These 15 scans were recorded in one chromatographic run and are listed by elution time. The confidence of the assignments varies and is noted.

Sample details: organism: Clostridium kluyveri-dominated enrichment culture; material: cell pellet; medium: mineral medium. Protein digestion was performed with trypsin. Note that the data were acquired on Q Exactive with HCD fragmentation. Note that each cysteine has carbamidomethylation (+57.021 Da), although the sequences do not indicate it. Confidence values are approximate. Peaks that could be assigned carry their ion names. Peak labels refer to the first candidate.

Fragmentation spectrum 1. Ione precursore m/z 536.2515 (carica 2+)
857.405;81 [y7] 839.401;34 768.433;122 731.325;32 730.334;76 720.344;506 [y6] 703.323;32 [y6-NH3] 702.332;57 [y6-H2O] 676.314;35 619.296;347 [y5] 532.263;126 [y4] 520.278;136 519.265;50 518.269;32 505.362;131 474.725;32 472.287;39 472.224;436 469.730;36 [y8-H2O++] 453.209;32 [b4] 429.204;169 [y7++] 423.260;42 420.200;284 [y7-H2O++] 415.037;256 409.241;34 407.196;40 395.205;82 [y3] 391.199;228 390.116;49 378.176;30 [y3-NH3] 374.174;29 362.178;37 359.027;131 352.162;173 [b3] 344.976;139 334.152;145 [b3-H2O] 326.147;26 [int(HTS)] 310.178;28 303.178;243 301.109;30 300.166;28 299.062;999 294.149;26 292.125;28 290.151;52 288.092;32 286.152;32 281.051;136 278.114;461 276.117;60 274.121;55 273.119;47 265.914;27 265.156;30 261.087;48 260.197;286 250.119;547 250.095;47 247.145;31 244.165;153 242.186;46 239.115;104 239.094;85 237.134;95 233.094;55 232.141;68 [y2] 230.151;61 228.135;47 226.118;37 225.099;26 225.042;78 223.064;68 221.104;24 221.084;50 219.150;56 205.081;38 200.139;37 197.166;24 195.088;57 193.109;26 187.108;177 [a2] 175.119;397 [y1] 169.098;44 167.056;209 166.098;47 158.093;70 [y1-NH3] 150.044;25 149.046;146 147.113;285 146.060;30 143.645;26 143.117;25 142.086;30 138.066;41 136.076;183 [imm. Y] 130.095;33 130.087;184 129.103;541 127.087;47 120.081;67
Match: DVHTSHYGR
Conf.: very strong
Could also be: n/a
Precursor error: -0.8 ppm

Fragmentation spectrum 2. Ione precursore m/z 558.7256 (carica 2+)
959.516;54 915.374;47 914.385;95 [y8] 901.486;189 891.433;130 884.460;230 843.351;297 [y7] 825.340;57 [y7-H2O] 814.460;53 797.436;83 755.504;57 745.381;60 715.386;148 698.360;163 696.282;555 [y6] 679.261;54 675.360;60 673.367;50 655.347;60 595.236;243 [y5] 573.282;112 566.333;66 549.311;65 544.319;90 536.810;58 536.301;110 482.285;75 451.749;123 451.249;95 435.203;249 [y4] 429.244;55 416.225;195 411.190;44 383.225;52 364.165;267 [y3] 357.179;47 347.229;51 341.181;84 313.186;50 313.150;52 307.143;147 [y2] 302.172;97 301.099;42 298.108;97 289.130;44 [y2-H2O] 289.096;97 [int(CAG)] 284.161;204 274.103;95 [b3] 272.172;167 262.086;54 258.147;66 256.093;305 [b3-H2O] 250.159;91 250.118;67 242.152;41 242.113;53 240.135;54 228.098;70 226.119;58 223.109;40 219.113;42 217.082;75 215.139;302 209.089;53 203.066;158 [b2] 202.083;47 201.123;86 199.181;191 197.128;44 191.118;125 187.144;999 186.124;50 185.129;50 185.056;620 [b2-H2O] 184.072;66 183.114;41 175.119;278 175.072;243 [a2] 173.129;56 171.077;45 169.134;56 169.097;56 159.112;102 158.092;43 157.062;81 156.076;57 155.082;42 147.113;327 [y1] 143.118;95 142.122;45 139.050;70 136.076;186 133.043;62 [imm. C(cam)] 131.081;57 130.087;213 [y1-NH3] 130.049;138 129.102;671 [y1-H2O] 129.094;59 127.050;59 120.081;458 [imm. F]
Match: DSAFTCAGCK
Conf.: very strong
Could also be: n/a
Precursor error: -0.8 ppm

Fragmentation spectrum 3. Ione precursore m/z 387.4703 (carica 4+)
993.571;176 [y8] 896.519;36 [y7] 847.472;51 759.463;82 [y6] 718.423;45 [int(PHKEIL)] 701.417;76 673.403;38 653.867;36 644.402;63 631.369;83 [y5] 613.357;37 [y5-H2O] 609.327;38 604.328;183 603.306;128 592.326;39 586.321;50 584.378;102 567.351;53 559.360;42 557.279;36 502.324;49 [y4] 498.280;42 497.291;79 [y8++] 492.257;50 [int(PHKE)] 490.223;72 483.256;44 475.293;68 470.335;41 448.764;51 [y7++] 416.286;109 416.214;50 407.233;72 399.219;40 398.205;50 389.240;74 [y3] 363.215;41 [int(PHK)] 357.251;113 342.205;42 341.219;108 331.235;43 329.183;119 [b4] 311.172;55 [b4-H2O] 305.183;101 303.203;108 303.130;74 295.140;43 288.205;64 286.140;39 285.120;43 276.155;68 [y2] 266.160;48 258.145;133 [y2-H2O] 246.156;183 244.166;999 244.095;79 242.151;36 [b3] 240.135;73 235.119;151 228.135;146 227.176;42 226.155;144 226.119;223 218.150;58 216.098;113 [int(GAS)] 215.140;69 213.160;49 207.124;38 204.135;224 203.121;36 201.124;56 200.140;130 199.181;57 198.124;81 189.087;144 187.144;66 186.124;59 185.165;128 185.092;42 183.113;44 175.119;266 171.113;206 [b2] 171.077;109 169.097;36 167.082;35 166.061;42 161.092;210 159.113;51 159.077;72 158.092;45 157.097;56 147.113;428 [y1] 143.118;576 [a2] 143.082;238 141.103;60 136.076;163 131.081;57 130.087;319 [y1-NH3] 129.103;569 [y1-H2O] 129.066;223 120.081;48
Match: IGASPQPHKEILEK
Conf.: very strong
Could also be: n/a
Precursor error: +0.4 ppm

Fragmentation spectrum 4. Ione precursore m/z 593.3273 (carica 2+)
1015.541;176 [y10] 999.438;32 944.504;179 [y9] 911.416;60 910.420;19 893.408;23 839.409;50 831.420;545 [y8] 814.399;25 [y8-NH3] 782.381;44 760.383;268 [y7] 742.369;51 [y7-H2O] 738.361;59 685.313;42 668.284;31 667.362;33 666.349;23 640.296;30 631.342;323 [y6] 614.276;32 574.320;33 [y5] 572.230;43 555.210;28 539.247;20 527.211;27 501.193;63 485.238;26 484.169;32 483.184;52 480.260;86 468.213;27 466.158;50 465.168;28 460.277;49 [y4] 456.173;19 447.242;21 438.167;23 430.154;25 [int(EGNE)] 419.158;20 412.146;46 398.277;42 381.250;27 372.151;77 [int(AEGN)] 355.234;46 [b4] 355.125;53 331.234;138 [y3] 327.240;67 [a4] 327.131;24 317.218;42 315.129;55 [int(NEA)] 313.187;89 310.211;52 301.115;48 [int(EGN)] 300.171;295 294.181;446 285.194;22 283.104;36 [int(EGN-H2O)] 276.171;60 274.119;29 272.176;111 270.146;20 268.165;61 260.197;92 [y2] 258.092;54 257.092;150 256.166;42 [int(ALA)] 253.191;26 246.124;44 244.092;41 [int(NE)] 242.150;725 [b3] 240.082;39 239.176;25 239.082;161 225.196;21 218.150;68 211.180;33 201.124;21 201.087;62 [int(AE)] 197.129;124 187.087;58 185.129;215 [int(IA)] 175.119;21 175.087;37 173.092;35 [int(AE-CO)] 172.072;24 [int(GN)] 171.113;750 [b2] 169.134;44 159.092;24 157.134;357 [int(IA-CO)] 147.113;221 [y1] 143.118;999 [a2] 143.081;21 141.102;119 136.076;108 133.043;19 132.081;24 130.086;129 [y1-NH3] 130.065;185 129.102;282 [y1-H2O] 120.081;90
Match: GIALAEGNEALK
Conf.: very strong
Could also be: n/a
Precursor error: -0.0 ppm

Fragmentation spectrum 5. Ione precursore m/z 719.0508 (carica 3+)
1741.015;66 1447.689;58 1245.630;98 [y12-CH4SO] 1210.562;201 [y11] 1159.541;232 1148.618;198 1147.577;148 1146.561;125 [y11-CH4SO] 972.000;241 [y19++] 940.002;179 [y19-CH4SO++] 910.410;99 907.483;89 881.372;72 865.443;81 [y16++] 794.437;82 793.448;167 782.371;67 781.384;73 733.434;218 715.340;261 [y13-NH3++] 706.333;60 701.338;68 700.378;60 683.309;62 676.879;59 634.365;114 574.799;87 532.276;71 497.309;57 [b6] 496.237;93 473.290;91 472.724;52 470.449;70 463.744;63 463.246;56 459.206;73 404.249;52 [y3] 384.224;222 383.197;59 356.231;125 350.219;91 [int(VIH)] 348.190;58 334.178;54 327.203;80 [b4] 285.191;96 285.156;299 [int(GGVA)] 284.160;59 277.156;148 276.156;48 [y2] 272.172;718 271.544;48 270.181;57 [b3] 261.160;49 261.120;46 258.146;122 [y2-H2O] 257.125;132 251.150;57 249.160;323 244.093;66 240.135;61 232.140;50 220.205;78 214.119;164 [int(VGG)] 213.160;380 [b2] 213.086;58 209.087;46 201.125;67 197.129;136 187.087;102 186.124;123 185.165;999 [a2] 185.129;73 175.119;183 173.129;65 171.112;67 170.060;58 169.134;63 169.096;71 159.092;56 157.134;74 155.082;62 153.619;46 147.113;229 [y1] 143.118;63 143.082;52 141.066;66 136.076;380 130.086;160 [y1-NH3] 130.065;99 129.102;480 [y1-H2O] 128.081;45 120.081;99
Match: LVGGVAVIHVGAATETEM(ox)KEK
Conf.: very strong
Could also be: n/a
Precursor error: -2.3 ppm

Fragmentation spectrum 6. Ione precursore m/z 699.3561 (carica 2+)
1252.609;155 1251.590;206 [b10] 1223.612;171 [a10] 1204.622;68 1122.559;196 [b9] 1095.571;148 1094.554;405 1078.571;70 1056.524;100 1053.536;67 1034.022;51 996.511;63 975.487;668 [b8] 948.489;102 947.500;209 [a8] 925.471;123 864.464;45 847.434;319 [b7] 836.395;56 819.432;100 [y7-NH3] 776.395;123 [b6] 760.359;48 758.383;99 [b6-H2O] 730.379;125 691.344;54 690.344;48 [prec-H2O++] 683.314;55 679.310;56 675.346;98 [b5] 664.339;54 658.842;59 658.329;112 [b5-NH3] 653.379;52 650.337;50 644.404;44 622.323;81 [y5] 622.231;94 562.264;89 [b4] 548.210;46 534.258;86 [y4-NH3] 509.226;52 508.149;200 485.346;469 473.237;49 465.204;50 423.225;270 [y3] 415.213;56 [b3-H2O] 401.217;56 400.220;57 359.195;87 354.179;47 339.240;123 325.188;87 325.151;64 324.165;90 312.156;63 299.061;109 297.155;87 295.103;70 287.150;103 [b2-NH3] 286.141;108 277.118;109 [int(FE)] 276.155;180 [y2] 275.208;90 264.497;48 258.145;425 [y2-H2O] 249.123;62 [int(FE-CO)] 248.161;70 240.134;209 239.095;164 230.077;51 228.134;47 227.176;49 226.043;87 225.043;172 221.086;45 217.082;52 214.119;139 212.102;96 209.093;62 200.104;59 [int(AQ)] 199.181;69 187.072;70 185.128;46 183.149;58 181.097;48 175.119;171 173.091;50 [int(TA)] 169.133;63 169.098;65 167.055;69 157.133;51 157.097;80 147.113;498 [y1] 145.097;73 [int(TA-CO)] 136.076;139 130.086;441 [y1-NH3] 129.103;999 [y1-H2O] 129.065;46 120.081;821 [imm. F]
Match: FREELTAQFEK
Conf.: very strong
Could also be: n/a
Precursor error: -0.7 ppm

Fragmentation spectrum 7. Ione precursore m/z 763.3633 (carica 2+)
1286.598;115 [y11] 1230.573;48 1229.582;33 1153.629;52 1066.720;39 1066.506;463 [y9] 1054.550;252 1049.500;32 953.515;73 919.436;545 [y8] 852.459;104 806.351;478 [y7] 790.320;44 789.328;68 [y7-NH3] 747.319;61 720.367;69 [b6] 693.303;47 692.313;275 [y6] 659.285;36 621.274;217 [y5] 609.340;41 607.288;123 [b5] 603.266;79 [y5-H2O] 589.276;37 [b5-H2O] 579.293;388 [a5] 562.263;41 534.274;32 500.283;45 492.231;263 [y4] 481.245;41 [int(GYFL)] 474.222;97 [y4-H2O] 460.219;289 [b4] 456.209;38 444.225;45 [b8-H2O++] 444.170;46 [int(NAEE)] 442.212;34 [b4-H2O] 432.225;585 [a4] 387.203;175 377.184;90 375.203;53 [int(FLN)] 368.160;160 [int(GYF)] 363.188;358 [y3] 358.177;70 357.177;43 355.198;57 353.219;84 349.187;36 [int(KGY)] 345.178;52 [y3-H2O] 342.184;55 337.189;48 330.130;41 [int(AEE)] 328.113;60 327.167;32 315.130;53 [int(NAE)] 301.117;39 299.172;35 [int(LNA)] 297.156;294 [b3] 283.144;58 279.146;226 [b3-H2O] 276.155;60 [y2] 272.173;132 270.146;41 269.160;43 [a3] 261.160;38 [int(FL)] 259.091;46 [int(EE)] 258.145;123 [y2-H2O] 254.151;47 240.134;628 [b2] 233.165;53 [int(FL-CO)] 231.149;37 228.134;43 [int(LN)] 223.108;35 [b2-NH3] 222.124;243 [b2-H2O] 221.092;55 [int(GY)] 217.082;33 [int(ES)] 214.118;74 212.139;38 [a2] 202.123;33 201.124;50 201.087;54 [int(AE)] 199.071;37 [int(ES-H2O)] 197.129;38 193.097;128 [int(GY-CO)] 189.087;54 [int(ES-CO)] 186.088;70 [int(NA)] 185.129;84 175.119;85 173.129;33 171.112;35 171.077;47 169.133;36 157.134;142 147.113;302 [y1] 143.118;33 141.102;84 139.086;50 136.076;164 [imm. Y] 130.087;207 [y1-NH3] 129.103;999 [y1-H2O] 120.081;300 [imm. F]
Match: (pyro)-QKGYFLNAEESEK
Conf.: very strong
Could also be: n/a
Precursor error: +1.6 ppm

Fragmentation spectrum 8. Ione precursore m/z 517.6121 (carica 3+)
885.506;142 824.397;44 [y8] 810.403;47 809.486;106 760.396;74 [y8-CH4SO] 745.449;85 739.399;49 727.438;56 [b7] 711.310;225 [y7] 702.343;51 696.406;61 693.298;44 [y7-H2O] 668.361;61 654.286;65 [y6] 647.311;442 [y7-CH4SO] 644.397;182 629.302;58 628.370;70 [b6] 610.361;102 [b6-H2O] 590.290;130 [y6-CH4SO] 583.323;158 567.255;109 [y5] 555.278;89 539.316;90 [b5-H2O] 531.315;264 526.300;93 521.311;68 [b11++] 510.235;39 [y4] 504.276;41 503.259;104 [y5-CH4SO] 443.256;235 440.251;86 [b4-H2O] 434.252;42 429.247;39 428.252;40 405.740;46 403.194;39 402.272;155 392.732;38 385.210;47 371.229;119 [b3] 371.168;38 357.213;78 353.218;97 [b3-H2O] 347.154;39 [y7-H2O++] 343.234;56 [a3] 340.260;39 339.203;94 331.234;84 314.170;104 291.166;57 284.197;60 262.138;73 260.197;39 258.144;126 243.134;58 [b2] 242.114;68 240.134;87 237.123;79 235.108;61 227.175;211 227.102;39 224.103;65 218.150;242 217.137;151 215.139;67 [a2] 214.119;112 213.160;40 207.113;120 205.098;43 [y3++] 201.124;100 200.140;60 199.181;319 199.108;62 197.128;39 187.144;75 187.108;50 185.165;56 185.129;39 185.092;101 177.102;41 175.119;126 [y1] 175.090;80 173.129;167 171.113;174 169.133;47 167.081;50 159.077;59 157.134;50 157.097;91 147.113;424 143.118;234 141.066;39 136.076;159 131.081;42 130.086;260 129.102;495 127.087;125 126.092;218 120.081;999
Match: (ac)-SIKSVAVLGSGTM(ox)SR
Conf.: moderate
Could also be: SIK(ac)SVAVLGSGTM(ox)SR (very weak)
The site of the modification is ambiguous.

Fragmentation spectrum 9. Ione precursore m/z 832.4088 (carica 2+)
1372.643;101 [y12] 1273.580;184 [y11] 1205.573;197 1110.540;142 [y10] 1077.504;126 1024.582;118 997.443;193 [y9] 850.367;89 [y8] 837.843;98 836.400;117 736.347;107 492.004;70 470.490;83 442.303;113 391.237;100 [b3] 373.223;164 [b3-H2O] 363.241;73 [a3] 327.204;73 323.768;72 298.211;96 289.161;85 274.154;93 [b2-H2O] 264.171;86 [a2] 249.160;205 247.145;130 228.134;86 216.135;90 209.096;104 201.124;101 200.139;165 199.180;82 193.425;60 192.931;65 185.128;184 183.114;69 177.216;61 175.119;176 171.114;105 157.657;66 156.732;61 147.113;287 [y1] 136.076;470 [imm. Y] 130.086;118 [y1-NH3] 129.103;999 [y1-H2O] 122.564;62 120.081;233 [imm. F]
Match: KYVYLFNEGNASMK
Conf.: strong
Could also be: n/a
Precursor error: -2.7 ppm

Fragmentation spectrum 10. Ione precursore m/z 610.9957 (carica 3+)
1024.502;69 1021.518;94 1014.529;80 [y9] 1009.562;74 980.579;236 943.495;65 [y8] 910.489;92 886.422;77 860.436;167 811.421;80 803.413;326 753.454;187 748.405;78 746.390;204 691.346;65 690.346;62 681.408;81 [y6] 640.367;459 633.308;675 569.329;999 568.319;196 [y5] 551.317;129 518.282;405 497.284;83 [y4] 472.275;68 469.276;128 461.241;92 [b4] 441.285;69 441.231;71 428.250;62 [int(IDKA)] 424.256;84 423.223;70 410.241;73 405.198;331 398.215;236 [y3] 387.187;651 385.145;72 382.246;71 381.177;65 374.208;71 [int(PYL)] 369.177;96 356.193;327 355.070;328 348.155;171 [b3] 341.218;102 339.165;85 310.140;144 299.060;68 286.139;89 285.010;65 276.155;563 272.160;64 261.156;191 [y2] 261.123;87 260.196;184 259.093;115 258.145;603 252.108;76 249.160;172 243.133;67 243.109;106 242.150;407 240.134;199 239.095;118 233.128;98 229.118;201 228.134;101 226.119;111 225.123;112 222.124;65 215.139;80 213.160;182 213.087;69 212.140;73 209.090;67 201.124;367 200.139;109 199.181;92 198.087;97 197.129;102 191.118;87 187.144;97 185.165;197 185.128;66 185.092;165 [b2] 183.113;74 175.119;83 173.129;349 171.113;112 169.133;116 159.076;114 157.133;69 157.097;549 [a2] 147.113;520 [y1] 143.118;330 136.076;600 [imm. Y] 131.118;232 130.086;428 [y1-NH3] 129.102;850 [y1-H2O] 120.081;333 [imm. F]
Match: SPYLIDKADFIAVHNK
Conf.: very strong
Could also be: n/a
Precursor error: -1.3 ppm

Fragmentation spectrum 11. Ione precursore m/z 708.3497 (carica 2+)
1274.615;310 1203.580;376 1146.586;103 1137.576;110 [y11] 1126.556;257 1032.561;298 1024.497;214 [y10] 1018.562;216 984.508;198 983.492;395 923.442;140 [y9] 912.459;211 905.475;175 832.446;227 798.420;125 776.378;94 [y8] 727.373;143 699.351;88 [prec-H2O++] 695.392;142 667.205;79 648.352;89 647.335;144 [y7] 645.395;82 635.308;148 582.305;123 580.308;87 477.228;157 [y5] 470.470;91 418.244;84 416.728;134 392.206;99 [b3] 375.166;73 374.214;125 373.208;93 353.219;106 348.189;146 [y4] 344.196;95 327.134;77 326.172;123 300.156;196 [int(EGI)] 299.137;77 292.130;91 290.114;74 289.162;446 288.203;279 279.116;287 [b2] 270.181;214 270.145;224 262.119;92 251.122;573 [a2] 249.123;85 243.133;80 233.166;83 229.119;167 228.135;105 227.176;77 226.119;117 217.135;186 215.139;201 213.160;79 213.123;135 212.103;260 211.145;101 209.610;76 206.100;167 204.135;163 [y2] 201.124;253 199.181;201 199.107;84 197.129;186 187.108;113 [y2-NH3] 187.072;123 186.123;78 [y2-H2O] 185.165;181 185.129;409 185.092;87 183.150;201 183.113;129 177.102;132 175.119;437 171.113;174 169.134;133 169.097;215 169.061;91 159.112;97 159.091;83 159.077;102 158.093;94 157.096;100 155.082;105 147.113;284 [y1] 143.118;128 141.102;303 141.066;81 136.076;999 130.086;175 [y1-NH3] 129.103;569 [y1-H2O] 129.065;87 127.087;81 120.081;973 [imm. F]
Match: MFITFEGIEGSGK
Conf.: very strong
Could also be: n/a
Precursor error: +3.2 ppm

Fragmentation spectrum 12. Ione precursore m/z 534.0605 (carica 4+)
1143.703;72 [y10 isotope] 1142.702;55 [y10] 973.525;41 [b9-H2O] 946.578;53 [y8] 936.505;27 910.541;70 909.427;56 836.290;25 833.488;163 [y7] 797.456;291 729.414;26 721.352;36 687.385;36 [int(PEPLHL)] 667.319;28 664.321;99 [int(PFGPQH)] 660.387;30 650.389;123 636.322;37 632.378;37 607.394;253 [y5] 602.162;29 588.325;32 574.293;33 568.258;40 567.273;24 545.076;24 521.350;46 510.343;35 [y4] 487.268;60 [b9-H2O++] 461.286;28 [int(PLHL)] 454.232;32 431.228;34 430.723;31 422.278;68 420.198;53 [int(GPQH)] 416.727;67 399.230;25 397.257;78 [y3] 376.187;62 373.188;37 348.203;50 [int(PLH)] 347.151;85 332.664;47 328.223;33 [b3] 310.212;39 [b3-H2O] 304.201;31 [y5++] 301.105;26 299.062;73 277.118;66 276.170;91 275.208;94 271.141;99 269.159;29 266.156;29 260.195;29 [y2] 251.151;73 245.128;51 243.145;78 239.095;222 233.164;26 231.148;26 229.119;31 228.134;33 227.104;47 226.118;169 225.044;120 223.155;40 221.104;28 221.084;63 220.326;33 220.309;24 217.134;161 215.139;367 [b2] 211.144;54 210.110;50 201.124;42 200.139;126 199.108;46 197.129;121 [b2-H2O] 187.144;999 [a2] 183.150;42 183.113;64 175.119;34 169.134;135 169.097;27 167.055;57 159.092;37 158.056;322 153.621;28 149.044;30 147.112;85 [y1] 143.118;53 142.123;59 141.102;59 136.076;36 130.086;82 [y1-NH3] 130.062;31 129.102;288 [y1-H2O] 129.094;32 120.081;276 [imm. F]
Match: TIIPFGPQHPVLPEPLHLK
Conf.: weak
Could also be: TILPFGPQHPVLPEPLHLK (weak)
The sequence fits with Ile and with Leu.

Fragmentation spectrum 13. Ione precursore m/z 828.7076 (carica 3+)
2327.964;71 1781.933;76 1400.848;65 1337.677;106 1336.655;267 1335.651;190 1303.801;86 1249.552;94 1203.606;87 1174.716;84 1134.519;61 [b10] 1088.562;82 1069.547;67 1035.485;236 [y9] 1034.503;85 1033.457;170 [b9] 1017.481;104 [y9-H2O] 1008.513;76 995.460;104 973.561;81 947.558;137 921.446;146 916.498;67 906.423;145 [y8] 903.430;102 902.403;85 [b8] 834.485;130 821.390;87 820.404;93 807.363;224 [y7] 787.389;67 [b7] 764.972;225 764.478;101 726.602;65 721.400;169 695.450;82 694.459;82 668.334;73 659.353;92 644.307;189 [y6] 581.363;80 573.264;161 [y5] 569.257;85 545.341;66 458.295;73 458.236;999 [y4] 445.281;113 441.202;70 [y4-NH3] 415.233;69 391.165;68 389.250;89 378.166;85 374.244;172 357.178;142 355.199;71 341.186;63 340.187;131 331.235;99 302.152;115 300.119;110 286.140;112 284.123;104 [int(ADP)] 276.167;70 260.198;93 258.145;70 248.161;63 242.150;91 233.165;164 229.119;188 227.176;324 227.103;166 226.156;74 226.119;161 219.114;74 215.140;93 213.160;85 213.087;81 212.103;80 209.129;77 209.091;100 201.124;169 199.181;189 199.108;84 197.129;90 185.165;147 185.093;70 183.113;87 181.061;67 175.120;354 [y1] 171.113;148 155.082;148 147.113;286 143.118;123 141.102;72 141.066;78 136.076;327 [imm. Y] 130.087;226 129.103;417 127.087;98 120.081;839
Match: KGEETIEDMTDTVEVYADPADR
Conf.: very strong
Could also be: n/a
Precursor error: -0.0 ppm

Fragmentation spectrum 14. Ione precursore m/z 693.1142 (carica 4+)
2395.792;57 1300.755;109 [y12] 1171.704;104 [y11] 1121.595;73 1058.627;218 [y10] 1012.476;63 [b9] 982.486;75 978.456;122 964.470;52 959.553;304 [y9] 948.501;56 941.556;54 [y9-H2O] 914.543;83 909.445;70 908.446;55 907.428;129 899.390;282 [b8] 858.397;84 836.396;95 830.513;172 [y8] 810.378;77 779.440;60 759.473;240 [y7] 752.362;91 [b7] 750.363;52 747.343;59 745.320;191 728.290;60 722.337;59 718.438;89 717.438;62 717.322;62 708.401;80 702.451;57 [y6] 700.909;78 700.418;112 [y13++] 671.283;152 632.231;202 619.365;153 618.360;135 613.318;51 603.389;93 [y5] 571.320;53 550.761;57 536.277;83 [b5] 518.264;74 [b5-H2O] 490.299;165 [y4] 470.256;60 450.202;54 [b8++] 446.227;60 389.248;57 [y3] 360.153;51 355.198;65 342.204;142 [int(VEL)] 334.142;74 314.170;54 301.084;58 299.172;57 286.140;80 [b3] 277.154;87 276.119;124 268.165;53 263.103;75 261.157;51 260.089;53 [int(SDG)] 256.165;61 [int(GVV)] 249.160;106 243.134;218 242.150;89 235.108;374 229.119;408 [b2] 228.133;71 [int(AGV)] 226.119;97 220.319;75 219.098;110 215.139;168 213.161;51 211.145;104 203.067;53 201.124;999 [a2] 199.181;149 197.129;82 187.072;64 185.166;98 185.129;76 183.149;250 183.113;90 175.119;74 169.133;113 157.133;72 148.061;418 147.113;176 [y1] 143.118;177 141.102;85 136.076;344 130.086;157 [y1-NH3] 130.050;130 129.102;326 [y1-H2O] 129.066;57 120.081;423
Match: DLGIHSEM(ox)ISDGVVELVEAGVITNKK
Conf.: very strong
Could also be: n/a
Precursor error: +0.4 ppm

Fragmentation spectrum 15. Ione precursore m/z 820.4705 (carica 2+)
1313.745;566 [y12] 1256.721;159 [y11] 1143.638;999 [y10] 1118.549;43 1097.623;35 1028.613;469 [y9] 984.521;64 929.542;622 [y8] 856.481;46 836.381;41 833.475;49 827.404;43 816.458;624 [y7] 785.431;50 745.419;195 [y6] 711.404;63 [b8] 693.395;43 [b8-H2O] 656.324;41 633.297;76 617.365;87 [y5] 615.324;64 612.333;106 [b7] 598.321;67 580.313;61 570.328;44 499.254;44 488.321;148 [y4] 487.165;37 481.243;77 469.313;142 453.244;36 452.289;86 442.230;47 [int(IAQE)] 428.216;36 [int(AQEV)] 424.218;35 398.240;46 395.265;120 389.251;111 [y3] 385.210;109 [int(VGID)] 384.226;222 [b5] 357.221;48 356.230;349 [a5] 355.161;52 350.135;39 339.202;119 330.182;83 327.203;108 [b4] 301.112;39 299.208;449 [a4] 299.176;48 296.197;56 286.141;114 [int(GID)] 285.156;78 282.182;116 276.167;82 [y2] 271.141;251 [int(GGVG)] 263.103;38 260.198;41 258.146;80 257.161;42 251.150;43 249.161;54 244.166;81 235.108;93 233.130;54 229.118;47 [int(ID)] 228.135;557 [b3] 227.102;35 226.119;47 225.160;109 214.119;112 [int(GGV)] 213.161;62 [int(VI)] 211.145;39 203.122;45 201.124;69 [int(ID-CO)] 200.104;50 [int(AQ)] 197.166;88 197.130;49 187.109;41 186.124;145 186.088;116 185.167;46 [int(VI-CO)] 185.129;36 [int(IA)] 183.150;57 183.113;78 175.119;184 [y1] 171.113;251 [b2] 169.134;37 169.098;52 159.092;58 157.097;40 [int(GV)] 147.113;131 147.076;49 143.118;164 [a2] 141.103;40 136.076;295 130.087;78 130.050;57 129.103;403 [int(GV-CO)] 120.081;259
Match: IGGVGIDVIAQEVLTR
Conf.: very strong
Could also be: n/a
Precursor error: -2.5 ppm